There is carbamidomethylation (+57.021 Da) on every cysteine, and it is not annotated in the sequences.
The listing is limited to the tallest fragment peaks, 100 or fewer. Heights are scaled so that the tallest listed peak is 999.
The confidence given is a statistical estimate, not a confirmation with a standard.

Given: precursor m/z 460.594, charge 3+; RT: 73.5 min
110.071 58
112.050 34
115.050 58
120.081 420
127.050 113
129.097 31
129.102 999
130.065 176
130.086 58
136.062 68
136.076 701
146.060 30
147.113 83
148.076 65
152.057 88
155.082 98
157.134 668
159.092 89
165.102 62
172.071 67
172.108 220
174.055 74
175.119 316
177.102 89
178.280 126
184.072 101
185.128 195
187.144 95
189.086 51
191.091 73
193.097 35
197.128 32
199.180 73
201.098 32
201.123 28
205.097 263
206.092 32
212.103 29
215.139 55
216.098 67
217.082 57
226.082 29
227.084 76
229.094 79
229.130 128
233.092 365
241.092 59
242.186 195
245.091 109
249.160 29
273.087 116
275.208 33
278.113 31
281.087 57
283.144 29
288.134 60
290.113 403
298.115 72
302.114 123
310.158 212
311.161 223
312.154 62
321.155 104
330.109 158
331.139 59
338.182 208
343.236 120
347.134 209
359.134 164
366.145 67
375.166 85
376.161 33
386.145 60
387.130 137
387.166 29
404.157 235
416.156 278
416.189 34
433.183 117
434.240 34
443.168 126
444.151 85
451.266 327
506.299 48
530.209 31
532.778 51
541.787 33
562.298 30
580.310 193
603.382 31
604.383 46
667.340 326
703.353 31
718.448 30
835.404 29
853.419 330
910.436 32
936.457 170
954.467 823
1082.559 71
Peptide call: ALLKTWSELYR (confidence 99%)
Modified residues: none
Calculated mass: 1378.7609 Da
Bonds covered: 9 of 10
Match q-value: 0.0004
Species: Mus musculus
Precursor neutral mass: 1378.760 Da
Residues the ladder does not order: A1-L2
Labelled peaks: immonium Y (136.08), a2+ (157.13), immonium W (159.09), y1+ (175.12), b2+ (185.13), y2-NH3+ (321.16), y2+ (338.18), internal-LKT (343.24), internal-TWS (375.17), y3-NH3+ (434.24), y3+ (451.27), y8-H2O++ (532.78), y8++ (541.79), y4-H2O+ (562.30), y4+ (580.31), y5+ (667.34), y6-H2O+ (835.40), y6+ (853.42), y7-H2O+ (936.46), y7+ (954.47), y8+ (1082.56)

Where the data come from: Sample from Mus musculus. Digestion enzyme: trypsin. Acquisition: HCD on LTQ Orbitrap.